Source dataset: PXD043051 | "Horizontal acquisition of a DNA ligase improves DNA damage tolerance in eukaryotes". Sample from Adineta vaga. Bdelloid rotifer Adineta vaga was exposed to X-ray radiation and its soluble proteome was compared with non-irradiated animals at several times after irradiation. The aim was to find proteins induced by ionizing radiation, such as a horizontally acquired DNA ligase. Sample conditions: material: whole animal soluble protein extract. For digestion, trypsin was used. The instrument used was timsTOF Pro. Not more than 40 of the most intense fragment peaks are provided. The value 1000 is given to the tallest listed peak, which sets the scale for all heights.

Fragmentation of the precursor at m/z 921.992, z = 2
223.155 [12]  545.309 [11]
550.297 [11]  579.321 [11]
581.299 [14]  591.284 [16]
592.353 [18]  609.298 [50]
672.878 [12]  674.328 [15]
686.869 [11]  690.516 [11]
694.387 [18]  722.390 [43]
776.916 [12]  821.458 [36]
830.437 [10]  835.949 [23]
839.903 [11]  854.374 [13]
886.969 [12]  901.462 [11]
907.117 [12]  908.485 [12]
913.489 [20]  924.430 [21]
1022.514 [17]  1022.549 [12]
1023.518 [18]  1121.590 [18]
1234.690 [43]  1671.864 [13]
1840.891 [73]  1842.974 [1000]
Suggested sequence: ATGIEHLVNSEIYLAGR
Est. probability: 90%
Formula: C81H131N23O26 | Matched intensity: 81% | Residues whose order the peaks leave open: A1-T2, G3-H6, E11-I12, Y13-R17
Labelled peaks:
579.32 → y5
591.28 → b6-H2O
609.30 → b6
694.39 → a7
722.39 → b7
821.46 → b8
835.95 → y15 2+
908.49 → y8
913.49 → parent-NH3 2+
1022.51 → b10
1023.52 → b10 isotope
1121.59 → y10
1234.69 → y11
1842.97 → parent